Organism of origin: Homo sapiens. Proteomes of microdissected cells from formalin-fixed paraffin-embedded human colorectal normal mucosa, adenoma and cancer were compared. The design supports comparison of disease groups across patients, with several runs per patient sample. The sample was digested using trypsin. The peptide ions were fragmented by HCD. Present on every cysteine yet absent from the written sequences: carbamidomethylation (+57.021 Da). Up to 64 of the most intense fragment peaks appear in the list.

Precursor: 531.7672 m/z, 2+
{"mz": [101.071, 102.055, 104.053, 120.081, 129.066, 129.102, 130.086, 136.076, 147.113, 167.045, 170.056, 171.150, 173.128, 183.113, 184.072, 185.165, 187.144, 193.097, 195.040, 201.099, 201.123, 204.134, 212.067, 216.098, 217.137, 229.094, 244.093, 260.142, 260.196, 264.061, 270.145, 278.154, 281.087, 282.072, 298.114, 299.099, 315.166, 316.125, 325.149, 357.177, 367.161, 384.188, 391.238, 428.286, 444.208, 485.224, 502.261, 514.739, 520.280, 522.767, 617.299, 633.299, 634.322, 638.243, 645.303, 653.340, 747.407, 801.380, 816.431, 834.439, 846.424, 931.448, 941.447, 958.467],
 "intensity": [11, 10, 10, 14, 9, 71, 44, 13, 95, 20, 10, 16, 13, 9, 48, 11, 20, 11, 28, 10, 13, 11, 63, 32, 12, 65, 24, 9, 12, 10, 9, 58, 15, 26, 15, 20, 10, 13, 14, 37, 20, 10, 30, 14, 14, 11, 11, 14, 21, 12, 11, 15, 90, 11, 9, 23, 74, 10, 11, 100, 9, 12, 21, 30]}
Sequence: NNSLNELMK
Chance of being right: 99%
Other candidates: none found
Elemental formula: C43H75N13O16S | Monoisotopic mass: 1061.5175 Da | Precursor mass error: +2.2 ppm | Matched intensity: 65% | Bond coverage: 7 of 8 | Neutral mass: 1061.520 Da
Annotation: y7 (834.439), y1 (147.113), y5 (634.322), y6 (747.407), y1-H2O (129.102), b2 (229.094), b2-NH3 (212.067), y2 (278.154), y1-NH3 (130.086), int(LNE) (357.177), int(NE-CO) (216.098), y3 (391.238), int(NE) (244.093), y4 (520.280), b3-NH3 (299.099), b3-H2O (298.114), int(SLNE) (444.208), b3 (316.125), int(SL) (201.123), int(SL-CO) (173.128), parent-H2O++ (522.767), y8-NH3 (931.448), y7-H2O (816.431), y5-NH3 (617.299), immonium E (102.055), int(NSL) (315.166), immonium M (104.053), a2 (201.099), y2-H2O (260.142), int(SL-H2O) (183.113)